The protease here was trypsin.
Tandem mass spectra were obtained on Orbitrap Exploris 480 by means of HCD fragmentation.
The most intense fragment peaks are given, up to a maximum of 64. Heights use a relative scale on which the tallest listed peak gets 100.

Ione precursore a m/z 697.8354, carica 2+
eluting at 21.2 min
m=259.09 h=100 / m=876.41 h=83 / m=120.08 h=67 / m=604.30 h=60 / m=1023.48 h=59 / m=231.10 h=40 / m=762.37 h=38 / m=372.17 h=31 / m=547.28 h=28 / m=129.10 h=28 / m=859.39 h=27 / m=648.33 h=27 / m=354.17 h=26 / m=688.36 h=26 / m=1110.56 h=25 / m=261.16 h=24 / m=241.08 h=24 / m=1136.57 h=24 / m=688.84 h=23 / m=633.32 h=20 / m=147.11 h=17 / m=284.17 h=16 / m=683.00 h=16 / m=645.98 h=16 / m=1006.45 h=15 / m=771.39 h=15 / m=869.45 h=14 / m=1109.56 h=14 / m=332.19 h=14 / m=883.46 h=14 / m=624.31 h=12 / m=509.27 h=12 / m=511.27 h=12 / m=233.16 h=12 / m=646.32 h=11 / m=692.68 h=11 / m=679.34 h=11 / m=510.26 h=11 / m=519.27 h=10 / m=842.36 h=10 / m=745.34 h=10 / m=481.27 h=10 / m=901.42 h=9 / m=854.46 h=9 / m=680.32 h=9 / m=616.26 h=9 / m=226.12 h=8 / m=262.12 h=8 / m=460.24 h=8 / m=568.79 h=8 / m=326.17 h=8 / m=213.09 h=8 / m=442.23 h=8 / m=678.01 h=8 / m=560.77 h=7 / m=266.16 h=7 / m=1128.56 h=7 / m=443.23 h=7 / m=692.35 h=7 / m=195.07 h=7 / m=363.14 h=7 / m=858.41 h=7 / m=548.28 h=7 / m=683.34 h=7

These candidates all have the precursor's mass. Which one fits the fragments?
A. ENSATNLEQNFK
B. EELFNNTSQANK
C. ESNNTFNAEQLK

Answer B: EELFNNTSQANK.

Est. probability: 90%
Explained peaks: imm(F) at 120.08; y1-H2O at 129.10; y1 at 147.11; a2 at 231.10; b2-H2O at 241.08; b2 at 259.09; y2 at 261.16; internal-FN at 262.12; y3 at 332.19; b3-H2O at 354.17; b3 at 372.17; y4-NH3 at 443.23; y4 at 460.24; y5 at 547.28; y10++ at 568.79; b5-NH3 at 616.26; y11-H2O++ at 624.31; y11++ at 633.32; y6 at 648.33; y7-NH3 at 745.34; y7 at 762.37; y8-H2O at 858.41; y8-NH3 at 859.39; y8 at 876.41; y9-NH3 at 1006.45; y9 at 1023.48; y10 at 1136.57